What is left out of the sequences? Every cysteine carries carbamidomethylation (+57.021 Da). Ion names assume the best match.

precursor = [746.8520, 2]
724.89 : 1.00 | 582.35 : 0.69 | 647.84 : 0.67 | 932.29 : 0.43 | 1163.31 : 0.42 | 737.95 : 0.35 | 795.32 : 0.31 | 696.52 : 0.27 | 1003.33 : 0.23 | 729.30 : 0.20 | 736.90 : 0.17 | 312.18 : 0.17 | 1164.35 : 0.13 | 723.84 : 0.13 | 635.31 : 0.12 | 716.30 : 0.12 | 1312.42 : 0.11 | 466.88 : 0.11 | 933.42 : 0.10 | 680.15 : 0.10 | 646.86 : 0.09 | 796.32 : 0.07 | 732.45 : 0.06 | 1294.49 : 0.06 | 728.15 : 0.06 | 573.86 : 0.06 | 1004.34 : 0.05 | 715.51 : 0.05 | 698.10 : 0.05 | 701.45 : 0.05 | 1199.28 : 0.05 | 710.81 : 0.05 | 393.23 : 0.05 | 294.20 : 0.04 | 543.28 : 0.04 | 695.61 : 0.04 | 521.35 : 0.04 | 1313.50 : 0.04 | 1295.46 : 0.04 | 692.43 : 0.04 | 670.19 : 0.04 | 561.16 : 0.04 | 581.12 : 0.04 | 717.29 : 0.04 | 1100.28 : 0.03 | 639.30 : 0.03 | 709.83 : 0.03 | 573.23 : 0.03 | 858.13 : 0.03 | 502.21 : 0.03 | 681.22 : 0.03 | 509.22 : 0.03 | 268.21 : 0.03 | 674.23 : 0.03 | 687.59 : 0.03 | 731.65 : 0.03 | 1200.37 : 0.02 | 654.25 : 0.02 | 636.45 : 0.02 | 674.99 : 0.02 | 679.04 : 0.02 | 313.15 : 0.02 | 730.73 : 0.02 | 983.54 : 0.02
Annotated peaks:
m/z 582.35: y9++
m/z 647.84: y10++
m/z 932.29: y7+
m/z 1163.31: y9+
m/z 737.95: precursor-H2O++
m/z 795.32: y6+
m/z 696.52: y11++
m/z 1003.33: y8+
m/z 1164.35: y9+ iso1
m/z 635.31: y5+
m/z 1312.42: b11+
m/z 466.88: y7++
m/z 933.42: y7+ iso1
m/z 680.15: b6-H2O+
m/z 796.32: y6+ iso1
m/z 1004.34: y8+ iso1
m/z 698.10: b6+
m/z 1199.28: b10+
m/z 393.23: y3+
m/z 294.20: y2+
m/z 521.35: y4+
m/z 1313.50: b11+ iso1
m/z 670.19: a6+
m/z 561.16: b5+
m/z 1100.28: b9+
m/z 858.13: b7+
m/z 502.21: y8++
m/z 681.22: b6-H2O+ iso1
m/z 1200.37: b10+ iso1
m/z 636.45: y5+ iso1
Sequence: TPMCAHCNQVIR(+6.02)
ID confidence: secure, 99%
Lower-ranked matches: none in contention
PTMs: a heavy SILAC label on R12
Calculated monoisotopic mass: 1491.6840 Da
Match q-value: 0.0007
Protein: PDZ and LIM domain protein 5 (Pdlim5, Q8CI51)
Taxon: Mus musculus
Neutral mass: 1491.689 Da
Order not fixed by the main ion series: none

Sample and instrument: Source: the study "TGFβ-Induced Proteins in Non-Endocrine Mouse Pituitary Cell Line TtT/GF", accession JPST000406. This sample is of Mus musculus origin. Experimental condition: strain: TtT/GF; material: cultured cells; silac mix: vehicle (light) and SB431542 TGFβ receptor I inhibitor (heavy); fraction: fraction 22. The digesting enzyme was trypsin. Mass spectrometer: LTQ Orbitrap. Fragment masses are of low resolution, good to about 0.5 m/z.